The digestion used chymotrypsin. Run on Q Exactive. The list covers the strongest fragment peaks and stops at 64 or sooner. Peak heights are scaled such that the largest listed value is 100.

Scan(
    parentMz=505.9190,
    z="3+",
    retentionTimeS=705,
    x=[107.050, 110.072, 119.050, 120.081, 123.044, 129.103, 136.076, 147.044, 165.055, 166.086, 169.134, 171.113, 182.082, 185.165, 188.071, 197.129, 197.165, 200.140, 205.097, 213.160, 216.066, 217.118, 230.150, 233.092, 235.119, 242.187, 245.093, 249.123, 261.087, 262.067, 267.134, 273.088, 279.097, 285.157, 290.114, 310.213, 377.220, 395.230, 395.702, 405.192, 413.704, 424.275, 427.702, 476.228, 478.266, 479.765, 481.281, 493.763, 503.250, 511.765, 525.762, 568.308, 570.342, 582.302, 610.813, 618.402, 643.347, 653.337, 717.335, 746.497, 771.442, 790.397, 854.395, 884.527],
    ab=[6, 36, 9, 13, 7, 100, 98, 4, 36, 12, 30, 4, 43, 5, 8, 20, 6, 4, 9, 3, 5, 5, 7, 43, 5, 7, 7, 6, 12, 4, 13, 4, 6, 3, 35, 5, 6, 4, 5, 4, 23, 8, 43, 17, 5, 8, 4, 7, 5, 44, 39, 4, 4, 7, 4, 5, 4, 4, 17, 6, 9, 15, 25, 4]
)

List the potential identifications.
KAM(ox)GGQQHPVLGNY
Chance of being right: 99%

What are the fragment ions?
136.08 is imm(Y), 427.70 is b8++, 182.08 is y1, 525.76 is b10++, 110.07 is imm(H), 854.40 is b8, 476.23 is b9++, 717.34 is b7, 790.40 is b8-CH4SO, 582.30 is b11++, 279.10 is y2-NH3, 310.21 is internal PVL, 481.28 is internal PVLGN, 653.34 is b7-CH4SO, 200.14 is b2, 610.81 is b12++, 285.16 is internal LGN
Probably co-isolated: KLKFTKTF/2 at m/z 506.81, with 166.09 is y1, 242.19 is b2, 267.13 is y2, 395.23 is y3, 618.40 is b5, 643.35 is y5, 746.50 is b6, 771.44 is y6, 884.53 is y7